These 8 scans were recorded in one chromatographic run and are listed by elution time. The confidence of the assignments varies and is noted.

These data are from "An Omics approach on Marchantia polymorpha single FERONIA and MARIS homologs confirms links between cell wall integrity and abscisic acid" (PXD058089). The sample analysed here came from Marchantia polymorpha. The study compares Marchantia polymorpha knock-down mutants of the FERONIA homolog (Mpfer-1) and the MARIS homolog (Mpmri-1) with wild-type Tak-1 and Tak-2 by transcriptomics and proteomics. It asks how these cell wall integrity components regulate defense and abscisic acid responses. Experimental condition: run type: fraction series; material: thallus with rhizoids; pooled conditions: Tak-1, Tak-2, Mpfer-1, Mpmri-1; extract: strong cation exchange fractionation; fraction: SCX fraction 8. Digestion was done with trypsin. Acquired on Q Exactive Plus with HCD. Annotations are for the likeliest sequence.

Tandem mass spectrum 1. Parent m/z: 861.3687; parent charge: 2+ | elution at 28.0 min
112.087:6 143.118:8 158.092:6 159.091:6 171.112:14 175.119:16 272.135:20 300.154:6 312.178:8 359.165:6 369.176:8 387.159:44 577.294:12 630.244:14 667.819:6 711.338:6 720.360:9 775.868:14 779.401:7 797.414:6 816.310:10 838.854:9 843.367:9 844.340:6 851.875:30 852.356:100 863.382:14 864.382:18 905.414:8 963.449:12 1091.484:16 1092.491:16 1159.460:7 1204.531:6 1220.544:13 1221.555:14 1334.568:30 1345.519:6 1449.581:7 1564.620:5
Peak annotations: 175.119 -> y(1) +R, 905.414 -> y(9), 1091.484 -> y(11) +GE, 1334.568 -> y(13) +NE, 1449.581 -> y(14) +D, 1564.620 -> y(15) +D, 272.135 -> b(2) +RD, 387.159 -> b(3) +D, 630.244 -> b(5) +NE, 816.310 -> b(7) +GE, 1159.460 -> b(11), 1345.519 -> b(12) +W, 158.092 -> y(1)-17, 359.165 -> a(3), 852.356 -> precursor-17(2+), 112.087 -> imm(R-17), 159.091 -> imm(W), 1092.491 -> y(11) M+1
Peptide matches: {"RDDNEGETGNAWSGGR as its M+1 isotope": "99%"}
Backbone bonds with an ion: 8 of 15
Order not shown by the fragments: N4-E5, G6-E7, T8-A11, S13-G15

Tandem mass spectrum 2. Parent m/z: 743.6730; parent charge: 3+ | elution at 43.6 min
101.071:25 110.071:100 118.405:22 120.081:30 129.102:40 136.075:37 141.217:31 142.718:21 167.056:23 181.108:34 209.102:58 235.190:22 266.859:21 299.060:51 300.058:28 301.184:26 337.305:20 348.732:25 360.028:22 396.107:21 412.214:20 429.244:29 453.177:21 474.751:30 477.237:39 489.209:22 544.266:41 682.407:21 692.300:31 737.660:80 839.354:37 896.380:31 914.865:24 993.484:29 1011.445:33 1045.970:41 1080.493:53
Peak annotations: 301.184 -> y(3) +GPK, 429.244 -> y(4) +Q, 544.266 -> y(5) +D, 1080.493 -> y(10), 1045.970 -> y(18)(2+), 209.102 -> b(2) +HA, 453.177 -> b(4) +DE, 129.102 -> y(1)-18, 412.214 -> y(4)-17, 839.354 -> b(7)-18, 181.108 -> a(2), 737.660 -> precursor-17(3+), 101.071 -> imm(Q), 110.071 -> imm(H), 120.081 -> imm(F), 136.075 -> imm(Y)
Peptide matches: {"HADEKFEQYGNDLHDQGPK as its M+1 isotope": "90%"}
Backbone bonds with an ion: 7 of 18
Order not shown by the fragments: D3-E4, K5-Y9, G10-H14, G17-K19

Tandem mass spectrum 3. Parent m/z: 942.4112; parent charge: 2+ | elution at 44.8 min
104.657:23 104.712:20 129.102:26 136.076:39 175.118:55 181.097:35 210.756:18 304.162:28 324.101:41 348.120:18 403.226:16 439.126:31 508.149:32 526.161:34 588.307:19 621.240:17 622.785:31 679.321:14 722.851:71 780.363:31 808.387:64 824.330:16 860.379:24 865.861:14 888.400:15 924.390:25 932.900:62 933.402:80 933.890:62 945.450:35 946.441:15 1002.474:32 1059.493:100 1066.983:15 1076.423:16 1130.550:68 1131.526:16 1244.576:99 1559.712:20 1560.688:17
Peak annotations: 175.118 -> y(1) +R, 304.162 -> y(2) +E, 403.226 -> y(3) +V, 588.307 -> y(5) +NA, 808.387 -> y(7) +GY, 945.450 -> y(8) +H, 1002.474 -> y(9) +G, 1059.493 -> y(10) +G, 1130.550 -> y(11) +A, 1244.576 -> y(12) +N, 622.785 -> y(12)(2+), 679.321 -> y(13)(2+) +I, 722.851 -> y(14)(2+) +S, 1559.712 -> y(15) +D, 780.363 -> y(15)(2+), 860.379 -> y(16)(2+) +C(cam), 324.101 -> b(2) +YC(cam), 439.126 -> b(3) +D, 526.161 -> b(4) +S, 824.330 -> b(7) +INA, 508.149 -> b(4)-18, 621.240 -> b(5)-18, 932.900 -> precursor-18(2+), 933.402 -> precursor-17(2+), 136.076 -> imm(Y)
Peptide matches: {"YC(cam)DSINAGGHGYNAVER as its M+1 isotope": "99%"}
Backbone bonds with an ion: 14 of 16
Order not shown by the fragments: G11-Y12, N13-A14

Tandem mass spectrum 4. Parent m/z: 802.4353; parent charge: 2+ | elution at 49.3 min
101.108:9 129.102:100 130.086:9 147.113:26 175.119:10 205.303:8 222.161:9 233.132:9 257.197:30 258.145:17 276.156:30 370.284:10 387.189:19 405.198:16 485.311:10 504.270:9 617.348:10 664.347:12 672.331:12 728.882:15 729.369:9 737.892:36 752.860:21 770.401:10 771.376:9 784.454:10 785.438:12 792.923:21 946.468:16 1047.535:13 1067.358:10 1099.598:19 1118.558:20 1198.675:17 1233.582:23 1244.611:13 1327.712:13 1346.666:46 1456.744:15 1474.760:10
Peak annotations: 147.113 -> y(1) +K, 276.156 -> y(2) +E, 405.198 -> y(3) +E, 504.270 -> y(4) +V, 617.348 -> y(5) +L, 946.468 -> y(8) +AEE, 1047.535 -> y(9) +T, 1118.558 -> y(10) +A, 1233.582 -> y(11) +D, 1346.666 -> y(12) +L, 1474.760 -> y(13) +K, 737.892 -> y(13)(2+), 257.197 -> b(2) +KK, 370.284 -> b(3) +L, 485.311 -> b(4) +D, 1099.598 -> b(10), 1198.675 -> b(11) +V, 1327.712 -> b(12) +E, 664.347 -> b(12)(2+), 1456.744 -> b(13) +E, 728.882 -> b(13)(2+), 129.102 -> y(1)-18, 130.086 -> y(1)-17, 258.145 -> y(2)-18, 387.189 -> y(3)-18, 729.369 -> y(6)-17, 101.108 -> a(1), 792.923 -> precursor-18(2+)
Peptide matches: {"KKLDATAEELVEEK as its M+1 isotope": "99%"}
Backbone bonds with an ion: 11 of 13
Order not shown by the fragments: A7-E9

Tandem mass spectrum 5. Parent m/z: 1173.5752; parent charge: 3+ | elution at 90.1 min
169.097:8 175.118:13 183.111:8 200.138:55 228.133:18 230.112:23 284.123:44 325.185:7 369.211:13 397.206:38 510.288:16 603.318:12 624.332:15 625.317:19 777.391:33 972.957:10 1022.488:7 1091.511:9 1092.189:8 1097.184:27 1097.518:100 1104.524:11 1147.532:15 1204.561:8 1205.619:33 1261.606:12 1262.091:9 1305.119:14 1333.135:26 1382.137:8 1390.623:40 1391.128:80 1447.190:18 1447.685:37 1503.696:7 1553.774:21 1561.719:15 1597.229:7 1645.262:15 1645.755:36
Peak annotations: 175.118 -> y(1) +R, 1205.619 -> y(10), 603.318 -> y(10)(2+), 1553.774 -> y(13) +PNH, 777.391 -> y(13)(2+), 972.957 -> y(16)(2+) +FED, 1022.488 -> y(17)(2+) +V, 1147.532 -> y(19)(2+) +SY, 1333.135 -> y(23)(2+), 1447.190 -> y(25)(2+) +ID, 1097.184 -> y(29)(3+), 228.133 -> b(2) +NL, 325.185 -> b(3) +P, 624.332 -> b(6) +ADL, 1382.137 -> y(24)-17(2+), 200.138 -> a(2), 284.123 -> int PAD, 397.206 -> int LPAD, 510.288 -> int PADLI, 625.317 -> int PADLID, 1097.518 -> y(29)(3+) M+1, 1447.685 -> y(25)(2+) M+1
Peptide matches: {"NLPADLIDGSNLSYVFEDPNHPPQSIEEIHR as its M+2 isotope": "75%", "NLPADLIDGSN(deam)LSYVFEDPNHPPQSIEEIHR as its M+1 isotope": "15%"}

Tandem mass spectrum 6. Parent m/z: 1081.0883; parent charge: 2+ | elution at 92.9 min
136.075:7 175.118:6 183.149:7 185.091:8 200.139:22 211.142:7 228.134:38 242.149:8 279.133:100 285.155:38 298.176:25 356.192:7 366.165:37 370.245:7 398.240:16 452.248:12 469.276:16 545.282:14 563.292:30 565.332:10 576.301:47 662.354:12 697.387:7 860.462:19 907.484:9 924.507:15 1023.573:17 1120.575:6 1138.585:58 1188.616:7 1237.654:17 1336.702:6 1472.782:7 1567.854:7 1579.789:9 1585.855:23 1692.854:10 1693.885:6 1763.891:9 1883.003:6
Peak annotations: 279.133 -> y(2) +PY, 366.165 -> y(3) +S, 576.301 -> y(5) +PL, 1138.585 -> y(11), 1237.654 -> y(12) +V, 228.134 -> b(2) +NI, 285.155 -> b(3) +G, 398.240 -> b(4) +I, 469.276 -> b(5) +A, 697.387 -> b(7) +LD, 924.507 -> b(9) +QV, 1023.573 -> b(10) +V, 1472.782 -> b(15), 1585.855 -> b(16) +I, 1120.575 -> y(11)-18, 452.248 -> b(5)-17, 565.332 -> b(6)-17, 907.484 -> b(9)-17, 1567.854 -> b(16)-18, 200.139 -> a(2), 370.245 -> a(4), 183.149 -> int IP-28, 185.091 -> int SP, 211.142 -> int IP, 242.149 -> int GIA, 298.176 -> int PLS, 563.292 -> int PGHGTI, 136.075 -> imm(Y)
Peptide matches: {"NIGIALDQVVPGHGTIPLSPY": "99%"}
Backbone bonds with an ion: 11 of 20
Order not shown by the fragments: N1-I2, L6-D7, Q8-V9, P11-T15, P17-L18, P20-Y21

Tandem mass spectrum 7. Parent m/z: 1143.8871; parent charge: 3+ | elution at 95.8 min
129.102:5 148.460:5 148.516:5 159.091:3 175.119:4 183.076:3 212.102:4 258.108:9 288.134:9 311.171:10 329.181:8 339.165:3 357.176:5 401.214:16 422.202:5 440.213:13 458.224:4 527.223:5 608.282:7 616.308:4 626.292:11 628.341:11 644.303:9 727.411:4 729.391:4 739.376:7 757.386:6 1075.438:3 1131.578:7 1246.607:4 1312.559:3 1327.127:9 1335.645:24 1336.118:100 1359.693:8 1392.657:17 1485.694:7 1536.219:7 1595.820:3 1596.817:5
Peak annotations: 175.119 -> y(1) +R, 401.214 -> y(3) +PE, 628.341 -> y(6) +GAV, 727.411 -> y(7) +V, 1131.578 -> y(11), 1246.607 -> y(12) +D, 1359.693 -> y(13) +L, 1595.820 -> y(15) +HV, 1336.118 -> y(24)(2+), 1392.657 -> y(25)(2+) +I, 1485.694 -> y(26)(2+) +W, 1536.219 -> y(27)(2+) +T, 258.108 -> b(3) +EAG, 357.176 -> b(4) +V, 458.224 -> b(5) +T, 644.303 -> b(6) +W, 757.386 -> b(7) +I, 183.076 -> b(2)-18, 339.165 -> b(4)-18, 440.213 -> b(5)-18, 626.292 -> b(6)-18, 739.376 -> b(7)-18, 329.181 -> a(4), 616.308 -> a(6), 729.391 -> a(7), 288.134 -> int TW, 159.091 -> imm(W), 1596.817 -> y(15) M+1
Peptide matches: {"EAGVTWIPSN(deam)TFSYYDHVLDTTAMVGAVPER as its M+2 isotope": "90%"}
Backbone bonds with an ion: 13 of 30
Order not shown by the fragments: E1-G3, P8-D16, H17-V18, T21-M24, G26-V28, P29-E30

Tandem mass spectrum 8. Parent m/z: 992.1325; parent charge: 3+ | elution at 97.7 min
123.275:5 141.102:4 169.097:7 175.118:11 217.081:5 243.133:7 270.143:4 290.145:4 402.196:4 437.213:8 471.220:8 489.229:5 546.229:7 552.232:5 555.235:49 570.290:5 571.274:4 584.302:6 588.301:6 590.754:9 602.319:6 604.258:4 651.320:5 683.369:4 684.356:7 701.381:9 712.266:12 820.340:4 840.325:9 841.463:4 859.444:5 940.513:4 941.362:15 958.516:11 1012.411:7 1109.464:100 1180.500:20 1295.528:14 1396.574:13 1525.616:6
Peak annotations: 175.118 -> y(1) +R, 290.145 -> y(2) +D, 437.213 -> y(3) +F, 712.266 -> y(5) +C(cam)D, 840.325 -> y(6) +Q, 1012.411 -> y(8) +AT, 1109.464 -> y(9) +P, 555.235 -> y(9)(2+), 1180.500 -> y(10) +A, 590.754 -> y(10)(2+), 1295.528 -> y(11) +D, 1396.574 -> y(12) +T, 1525.616 -> y(13) +E, 402.196 -> b(4), 489.229 -> b(5) +S, 701.381 -> b(7) +LV, 859.444 -> b(9) +SA, 958.516 -> b(10) +V, 546.229 -> y(9)-18(2+), 471.220 -> b(5)-18, 584.302 -> b(6)-18, 683.369 -> b(7)-18, 684.356 -> b(7)-17, 940.513 -> b(10)-18, 141.102 -> int AP-28, 169.097 -> int AP, 217.081 -> int TD, 243.133 -> int EL, 270.143 -> int PAT
Peptide matches: {"ISNSSLVSAVM(ox)TELETDAPATQC(cam)DFDR as its M+1 isotope": "90%"}
Backbone bonds with an ion: 16 of 26
Order not shown by the fragments: I1-S4, L6-V7, S8-A9, M11-L14, A20-T21, C23-D24